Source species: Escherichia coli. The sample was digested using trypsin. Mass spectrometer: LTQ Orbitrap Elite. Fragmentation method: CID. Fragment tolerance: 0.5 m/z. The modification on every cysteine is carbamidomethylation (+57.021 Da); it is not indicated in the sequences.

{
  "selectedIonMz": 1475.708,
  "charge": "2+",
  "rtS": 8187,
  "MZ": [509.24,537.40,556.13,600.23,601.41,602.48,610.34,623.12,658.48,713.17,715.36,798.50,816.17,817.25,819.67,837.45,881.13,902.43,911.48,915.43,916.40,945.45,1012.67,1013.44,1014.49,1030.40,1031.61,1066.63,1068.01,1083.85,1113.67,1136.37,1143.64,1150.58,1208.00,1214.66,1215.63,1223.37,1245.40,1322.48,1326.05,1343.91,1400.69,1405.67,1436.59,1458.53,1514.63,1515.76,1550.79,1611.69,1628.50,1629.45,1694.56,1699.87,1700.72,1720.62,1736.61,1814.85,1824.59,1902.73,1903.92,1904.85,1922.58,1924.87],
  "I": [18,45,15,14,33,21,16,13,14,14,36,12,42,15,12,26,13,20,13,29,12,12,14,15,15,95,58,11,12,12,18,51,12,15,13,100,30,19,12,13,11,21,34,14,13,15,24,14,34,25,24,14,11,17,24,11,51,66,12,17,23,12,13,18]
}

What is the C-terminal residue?
It is lysine (K).

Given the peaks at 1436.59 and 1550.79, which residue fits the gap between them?
Difference 114.20, in line with asparagine (N) (residue mass 114.04).

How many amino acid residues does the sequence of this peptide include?
Residue count: 28.

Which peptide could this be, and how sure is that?
(-17.03)-QQALINGEWLDANNGEAIDVTNPANGDK
Posterior probability: 99%

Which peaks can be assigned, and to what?
a5 509.24; b5 537.40; y6 601.41; y7 715.36; y8 816.17; y8 isotope 817.25; b8 837.45; y9 915.43; y9 isotope 916.40; y10-NH3 1013.44; y10 1030.40; b10 1136.37; y11 1143.64; y22 2+ 1150.58; y12 1214.66; y12 isotope 1215.63; b12 1322.48; y13 1343.91; y14 1400.69; b13 1436.59; y15 1514.63; y15 isotope 1515.76; b14 1550.79; y16-NH3 1611.69; y17 1699.87; b16 1736.61; y18 1814.85; b18-NH3 1903.92; b18-NH3 isotope 1904.85

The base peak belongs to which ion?
m/z: 1214.66 | Ion: y12 | Description: the last 12 residues (AIDVTNPANGDK), charge 1+

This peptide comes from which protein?
Succinate-semialdehyde dehydrogenase [NADP(+)] GabD (gabD, P25526), residues 11 to 38.